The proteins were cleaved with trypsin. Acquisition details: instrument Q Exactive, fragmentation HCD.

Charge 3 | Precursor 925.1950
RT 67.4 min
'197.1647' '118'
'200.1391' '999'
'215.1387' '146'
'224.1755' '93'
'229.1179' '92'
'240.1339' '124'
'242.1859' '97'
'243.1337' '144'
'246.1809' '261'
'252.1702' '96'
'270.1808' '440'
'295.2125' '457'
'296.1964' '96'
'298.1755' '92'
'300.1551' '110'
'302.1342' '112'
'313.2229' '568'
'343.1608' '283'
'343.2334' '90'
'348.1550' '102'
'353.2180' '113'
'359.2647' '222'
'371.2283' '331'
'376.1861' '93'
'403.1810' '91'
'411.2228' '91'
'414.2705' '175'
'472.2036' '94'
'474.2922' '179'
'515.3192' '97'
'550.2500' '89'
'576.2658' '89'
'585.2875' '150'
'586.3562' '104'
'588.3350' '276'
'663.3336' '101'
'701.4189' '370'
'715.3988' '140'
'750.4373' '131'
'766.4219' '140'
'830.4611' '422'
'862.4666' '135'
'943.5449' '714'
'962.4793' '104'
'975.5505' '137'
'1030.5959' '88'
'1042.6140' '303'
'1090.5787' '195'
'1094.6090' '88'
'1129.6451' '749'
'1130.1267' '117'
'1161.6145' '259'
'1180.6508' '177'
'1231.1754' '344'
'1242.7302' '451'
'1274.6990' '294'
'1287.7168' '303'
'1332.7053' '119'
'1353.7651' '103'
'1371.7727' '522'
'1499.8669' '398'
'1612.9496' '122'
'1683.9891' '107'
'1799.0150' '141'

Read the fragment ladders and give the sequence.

With a charge of 3+, the precursor at m/z 925.1950 amounts to 2772.563 Da as a neutral molecule.

The y ladder begins at 19.018 (water plus a proton) and is read from the C-terminus:
y2 246.1809: +227.1631 = maybe K + V; order not shown
y3 359.2647: +113.0838 = L/I
y4 474.2922: +115.0275 = D
y5 588.3350: +114.0428 = N
y6 701.4189: +113.0839 = L/I
y7 830.4611: +129.0422 = E
y8 943.5449: +113.0838 = L/I
y9 1042.6140: +99.0691 = V
y10 1129.6451: +87.0311 = S
y11 1242.7302: +113.0851 = L/I
y12 1371.7727: +129.0425 = E
y13 1499.8669: +128.0942 = K
y14 1612.9496: +113.0827 = L/I
y15 1683.9891: +71.0395 = A
y16 1799.0150: +115.0259 = D
Intact peptide (MH+) less the final y ion: 974.56 = residues not identified by this step

b ladder, starting at 1.007 for a proton, read from the N-terminus:
b2 200.1391: +199.1318 = maybe A + K; order not shown
b3 313.2229: +113.0838 = L/I
b4 414.2705: +101.0476 = T
b5 515.3192: +101.0487 = T
b6 586.3562: +71.0370 = A
b7 715.3988: +129.0426 = E
b8 862.4666: +147.0678 = F
b9 975.5505: +113.0839 = L/I
b10 1090.5787: +115.0282 = D
b11 1161.6145: +71.0358 = A
b12 1274.6990: +113.0845 = L/I

Partial sequence: <gap 199.1318>LTTAEFLDALKELSVLELNDL<gap 227.1631>. Mass does not tell L from I, so L stands for either.

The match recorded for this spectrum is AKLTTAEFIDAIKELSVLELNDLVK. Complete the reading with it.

199.1318: AK, 199.132 by calculation
227.1631: VK, 227.163 by calculation
Whole peptide: calculated 2772.552 Da, measured 2772.563.

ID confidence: 99%
Peak labels: b2 = 200.14, y10 = 1129.65, y8 = 943.54, b3 = 313.22, y12 = 1371.77, b3-H2O = 295.21, y11 = 1242.73, y7 = 830.46, y13 = 1499.87, y6 = 701.42, y22(2+) = 1231.18, internal IKE = 371.23, y9 = 1042.61, y23(2+) = 1287.72, b12 = 1274.70, internal LND = 343.16, y5 = 588.34, y2 = 246.18, b11 = 1161.61, y3 = 359.26, b10 = 1090.58, y4 = 474.29, y21(2+) = 1180.65, b4 = 414.27, internal LT = 215.14, internal EL = 243.13, y16 = 1799.02, b14(2+) = 766.42, b7 = 715.40, b9 = 975.55, b8 = 862.47, y13(2+) = 750.44, y14 = 1612.95, y20(2+) = 1130.13, internal IKE-H2O = 353.22, internal TAE = 302.13, internal IDA = 300.16, y15 = 1683.99, b6 = 586.36, y12-H2O = 1353.77, internal AEF = 348.16, internal KL = 242.19, b5 = 515.32, b3-NH3 = 296.20, internal ELND = 472.20, internal FID = 376.19, internal ID = 229.12, internal TTAE = 403.18, internal KLT = 343.23, y19(2+) = 1094.61